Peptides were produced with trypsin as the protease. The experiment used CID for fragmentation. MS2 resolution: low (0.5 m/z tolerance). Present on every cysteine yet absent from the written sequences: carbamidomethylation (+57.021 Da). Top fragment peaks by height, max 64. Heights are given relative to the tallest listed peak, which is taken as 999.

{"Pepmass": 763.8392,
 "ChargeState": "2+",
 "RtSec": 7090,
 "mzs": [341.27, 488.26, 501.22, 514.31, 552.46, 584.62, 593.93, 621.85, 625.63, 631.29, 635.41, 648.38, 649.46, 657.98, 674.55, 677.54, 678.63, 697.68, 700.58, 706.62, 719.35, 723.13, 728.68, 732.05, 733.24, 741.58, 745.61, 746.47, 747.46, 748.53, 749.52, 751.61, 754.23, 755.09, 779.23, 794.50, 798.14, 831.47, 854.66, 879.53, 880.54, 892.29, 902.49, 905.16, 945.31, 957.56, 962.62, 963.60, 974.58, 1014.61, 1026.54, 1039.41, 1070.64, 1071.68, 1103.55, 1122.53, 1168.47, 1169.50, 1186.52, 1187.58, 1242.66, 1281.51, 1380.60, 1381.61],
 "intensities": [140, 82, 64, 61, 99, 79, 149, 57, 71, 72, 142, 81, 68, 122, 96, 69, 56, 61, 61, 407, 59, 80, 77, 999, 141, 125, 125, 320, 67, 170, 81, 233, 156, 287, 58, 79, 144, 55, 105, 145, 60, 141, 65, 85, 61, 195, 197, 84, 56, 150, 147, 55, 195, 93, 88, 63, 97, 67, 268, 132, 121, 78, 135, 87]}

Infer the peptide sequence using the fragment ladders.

The precursor ion at m/z 763.8392 carries charge 2+, so its neutral mass is 1525.664 Da.

y fragments, read from the C-terminus, starting with one water and one proton (19.018):
y? 488.26: +469.24 = a stretch of undetermined residues
y? 635.41: +147.15 = tentatively F, or M(+15.99)
y? 748.53: +113.12 = L/I
y? 879.53: +131.00 = M
y? 1026.54: +147.01 = tentatively F, or M(+15.99)
y? 1186.52: +159.98 = C(+57.02)
Spacing between the final y ion and MH+: 340.15 = a stretch of undetermined residues

b ladder (N-terminus first), start = proton (1.007):
b? 501.22: +500.21 = a stretch of undetermined residues
b? 648.38: +147.16 = tentatively F, or M(+15.99)
b? 779.23: +130.85 = M
b? 892.29: +113.06 = L/I
b? 1039.41: +147.12 = tentatively F, or M(+15.99)
b? 1168.47: +129.06 = E
b? 1281.51: +113.04 = L/I
b? 1380.60: +99.09 = V
MH+ minus water minus the last b ion: 128.06 = K/Q

Combined: [gap 340.15]C[gap 147.16]ML[gap 147.12]ELV(K/Q). These steps give only the mass of each gap. I and L are not distinguished.

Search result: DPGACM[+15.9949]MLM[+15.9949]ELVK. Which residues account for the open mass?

- DPGA: calculated 340.138, observed 340.15
- M[+15.9949]: calculated 147.035, observed 147.16
- M[+15.9949]: calculated 147.035, observed 147.12
Whole peptide: calculated 1525.665 Da, measured 1525.664.

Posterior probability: 98%
Fragment annotation: 341.27 b4+ or y3-H2O+; 488.26 y4+; 501.22 b5+; 593.93 y9++; 635.41 y5+; 648.38 b6+; 657.98 y11++; 706.62 y12++; 748.53 y6+; 749.52 y6+ 13C; 755.09 parent-H2O++; 779.23 b7+; 879.53 y7+; 880.54 y7+ 13C; 892.29 b8+; 1026.54 y8+; 1039.41 b9+; 1168.47 b10+; 1186.52 y9+; 1187.58 y9+ 13C; 1281.51 b11+; 1380.60 b12+; 1381.61 b12+ 13C